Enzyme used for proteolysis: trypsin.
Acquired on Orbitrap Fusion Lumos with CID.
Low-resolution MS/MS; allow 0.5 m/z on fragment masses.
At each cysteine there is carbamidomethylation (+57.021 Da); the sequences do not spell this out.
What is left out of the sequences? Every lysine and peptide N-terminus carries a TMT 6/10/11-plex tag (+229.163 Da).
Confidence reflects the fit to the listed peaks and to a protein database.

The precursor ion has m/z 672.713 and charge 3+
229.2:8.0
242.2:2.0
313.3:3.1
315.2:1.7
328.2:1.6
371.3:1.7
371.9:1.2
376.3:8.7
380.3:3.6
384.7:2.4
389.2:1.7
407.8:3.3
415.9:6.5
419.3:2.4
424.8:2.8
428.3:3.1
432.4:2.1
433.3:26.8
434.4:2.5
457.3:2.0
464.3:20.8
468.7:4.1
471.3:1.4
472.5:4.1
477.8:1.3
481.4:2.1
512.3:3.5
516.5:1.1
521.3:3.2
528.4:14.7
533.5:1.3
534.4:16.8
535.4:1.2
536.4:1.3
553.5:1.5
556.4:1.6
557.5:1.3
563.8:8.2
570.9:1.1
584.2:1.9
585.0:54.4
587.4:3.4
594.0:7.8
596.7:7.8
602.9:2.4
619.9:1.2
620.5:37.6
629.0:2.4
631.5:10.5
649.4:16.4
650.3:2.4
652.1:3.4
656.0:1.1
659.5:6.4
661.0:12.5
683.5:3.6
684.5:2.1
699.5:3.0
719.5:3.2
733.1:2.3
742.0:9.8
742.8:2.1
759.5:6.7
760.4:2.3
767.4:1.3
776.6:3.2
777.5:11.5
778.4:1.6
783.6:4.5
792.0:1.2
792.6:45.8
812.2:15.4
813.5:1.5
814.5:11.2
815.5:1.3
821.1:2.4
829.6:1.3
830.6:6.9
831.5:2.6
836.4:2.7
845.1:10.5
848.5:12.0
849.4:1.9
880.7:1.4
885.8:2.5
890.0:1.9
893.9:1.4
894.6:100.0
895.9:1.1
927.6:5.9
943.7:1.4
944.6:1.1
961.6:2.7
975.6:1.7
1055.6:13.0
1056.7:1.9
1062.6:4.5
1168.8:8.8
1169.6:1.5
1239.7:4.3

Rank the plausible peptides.
LNPEMLQIAQDTGK
Estimated probability: 0.99

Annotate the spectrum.
376.3 y1 | 433.3 y2 | 534.4 y3 | 649.4 y4 | 777.5 y5 | 848.5 y6 | 424.8 y6^2 | 961.6 y7 | 481.4 y7^2 | 683.5 b4 | 814.5 b5 | 927.6 b6 | 464.3 b6^2 | 1055.6 b7 | 528.4 b7^2 | 1168.8 b8 | 585.0 b8^2 | 1239.7 b9 | 620.5 b9^2 | 742.0 b11^2 | 792.6 b12^2 | 821.1 b13^2 | 631.5 y4-H2O | 759.5 y5-H2O | 830.6 y6-H2O | 812.2 b13-H2O^2 | 434.4 y2 M+1 | 535.4 y3 M+1 | 650.3 y4 M+1 | 778.4 y5 M+1 | 815.5 b5 M+1 | 849.4 y6 M+1 | 1056.7 b7 M+1 | 1169.6 b8 M+1